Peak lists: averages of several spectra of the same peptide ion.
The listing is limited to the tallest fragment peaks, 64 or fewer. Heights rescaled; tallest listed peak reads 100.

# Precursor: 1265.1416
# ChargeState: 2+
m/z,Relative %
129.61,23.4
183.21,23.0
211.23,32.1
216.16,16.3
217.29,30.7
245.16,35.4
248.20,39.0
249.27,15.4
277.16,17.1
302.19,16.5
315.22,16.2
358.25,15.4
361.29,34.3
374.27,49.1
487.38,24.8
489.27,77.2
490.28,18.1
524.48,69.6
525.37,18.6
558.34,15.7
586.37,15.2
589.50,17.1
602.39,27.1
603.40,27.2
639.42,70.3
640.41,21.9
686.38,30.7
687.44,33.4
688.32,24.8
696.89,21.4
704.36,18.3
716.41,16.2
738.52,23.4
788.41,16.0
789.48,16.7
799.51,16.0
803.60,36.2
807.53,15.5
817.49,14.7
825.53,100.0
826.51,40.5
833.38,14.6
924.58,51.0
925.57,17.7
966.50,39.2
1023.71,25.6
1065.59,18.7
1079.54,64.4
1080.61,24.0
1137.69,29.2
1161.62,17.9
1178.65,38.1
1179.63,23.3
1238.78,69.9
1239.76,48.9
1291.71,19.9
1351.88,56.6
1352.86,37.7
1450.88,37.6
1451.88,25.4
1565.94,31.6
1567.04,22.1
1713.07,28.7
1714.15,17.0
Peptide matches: {"LPFEDNTFDVITNVVSVDYLTK": 0.99}
Chemical formula: C116H177N25O38
Matched peaks: a2 (183.21) | b2 (211.23) | y2 (248.20) | b3 (358.25) | y3 (361.29) | b4 (487.38) | y4 (524.48) | y4 isotope (525.37) | b5 (602.39) | y5 (639.42) | y5 isotope (640.41) | b6 (716.41) | y6 (738.52) | a7 (789.48) | b7-H2O (799.51) | y7-H2O (807.53) | b7 (817.49) | y7 (825.53) | y7 isotope (826.51) | y8 (924.58) | y8 isotope (925.57) | y9 (1023.71) | b9 (1079.54) | b9 isotope (1080.61) | y10 (1137.69) | b10-NH3 (1161.62) | b10 (1178.65) | b10 isotope (1179.63) | y11 (1238.78) | y11 isotope (1239.76) | b11 (1291.71) | y12 (1351.88) | y12 isotope (1352.86) | y13 (1450.88) | y13 isotope (1451.88) | y14 (1565.94) | y14 isotope (1567.04) | y15 (1713.07) | y15 isotope (1714.15)

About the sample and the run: The sample was sourced from Zea mays. The technique used to fragment the peptides was HCD. The fragment scans are low resolution (about ±0.5 m/z).